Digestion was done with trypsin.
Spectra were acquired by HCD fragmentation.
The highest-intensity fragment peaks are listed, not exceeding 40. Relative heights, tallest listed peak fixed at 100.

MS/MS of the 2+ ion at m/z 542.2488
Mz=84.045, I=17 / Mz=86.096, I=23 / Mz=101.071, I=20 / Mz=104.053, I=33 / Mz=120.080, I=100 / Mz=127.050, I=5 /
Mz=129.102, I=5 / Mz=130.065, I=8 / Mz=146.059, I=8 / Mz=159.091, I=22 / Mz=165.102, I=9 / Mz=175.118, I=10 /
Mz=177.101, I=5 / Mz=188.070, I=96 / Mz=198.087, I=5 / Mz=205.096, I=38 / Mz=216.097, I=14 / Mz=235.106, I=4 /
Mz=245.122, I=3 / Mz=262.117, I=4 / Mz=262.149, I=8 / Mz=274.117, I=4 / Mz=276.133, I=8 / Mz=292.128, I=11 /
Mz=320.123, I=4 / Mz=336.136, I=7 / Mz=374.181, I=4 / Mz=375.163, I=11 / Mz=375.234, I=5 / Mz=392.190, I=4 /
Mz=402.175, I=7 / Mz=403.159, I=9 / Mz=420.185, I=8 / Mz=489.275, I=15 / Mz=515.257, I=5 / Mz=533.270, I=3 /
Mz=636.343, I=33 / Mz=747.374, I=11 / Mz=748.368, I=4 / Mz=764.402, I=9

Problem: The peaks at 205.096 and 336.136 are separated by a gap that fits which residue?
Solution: Gap 131.040: methionine (M), residue mass 131.040.

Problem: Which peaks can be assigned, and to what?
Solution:
y1+ 205.096
y2+ 336.136
b2+ 216.097
b4+ 420.185
b5+ 533.270
b2-H2O+ 198.087
b4-H2O+ 402.175
b4-NH3+ 403.159
b5-H2O+ 515.257
a1+ 101.071
a3+ 245.122
a4+ 392.190
SGF-H2O internal 274.117
SGF internal 292.128
immonium Q-NH3 84.045
immonium L/I 86.096
immonium M 104.053
immonium F 120.080
immonium W 159.091

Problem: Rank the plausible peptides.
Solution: QSGFLSQMW (0.99)

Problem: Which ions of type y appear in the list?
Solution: y1 and y2.

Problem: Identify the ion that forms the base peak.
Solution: You are looking at immonium F at m/z 120.080, which corresponds to the immonium ion of phenylalanine.